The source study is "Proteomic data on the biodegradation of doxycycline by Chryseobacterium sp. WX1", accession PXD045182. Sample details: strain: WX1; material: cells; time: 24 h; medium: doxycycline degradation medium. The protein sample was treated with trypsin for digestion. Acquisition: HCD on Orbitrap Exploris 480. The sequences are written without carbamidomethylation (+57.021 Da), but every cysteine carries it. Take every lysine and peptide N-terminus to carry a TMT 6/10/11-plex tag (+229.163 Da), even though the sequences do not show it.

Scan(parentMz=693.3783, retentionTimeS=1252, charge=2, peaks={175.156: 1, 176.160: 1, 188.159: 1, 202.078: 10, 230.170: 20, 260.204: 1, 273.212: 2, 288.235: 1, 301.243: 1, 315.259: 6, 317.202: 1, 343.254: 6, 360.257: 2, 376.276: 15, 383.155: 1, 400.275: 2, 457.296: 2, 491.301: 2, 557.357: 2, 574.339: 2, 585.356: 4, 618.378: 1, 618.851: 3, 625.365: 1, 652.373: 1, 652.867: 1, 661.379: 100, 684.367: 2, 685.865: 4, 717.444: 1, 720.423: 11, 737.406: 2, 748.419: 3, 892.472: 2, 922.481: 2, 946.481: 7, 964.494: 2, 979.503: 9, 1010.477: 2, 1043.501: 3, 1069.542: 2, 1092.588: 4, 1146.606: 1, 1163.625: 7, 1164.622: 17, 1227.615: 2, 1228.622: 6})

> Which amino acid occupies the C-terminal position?
K, that is, lysine.

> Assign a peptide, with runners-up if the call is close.
IGGQYM[+15.9949]DK
Match confidence: 99%

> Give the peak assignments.
  230.170 intact tag
  315.259 a1
  343.254 b1
  376.276 y1
  400.275 b2
  457.296 b3
  491.301 y2
  557.357 a4
  574.339 y3-CH4SO
  585.356 b4
  661.379 precursor-CH4SO(2+)
  684.367 precursor-H2O(2+)
  720.423 a5
  737.406 y4-CH4SO
  748.419 b5
  922.481 y6-CH4SO
  946.481 b7-CH4SO
  979.503 y7-CH4SO
  1010.477 b7
  1043.501 y7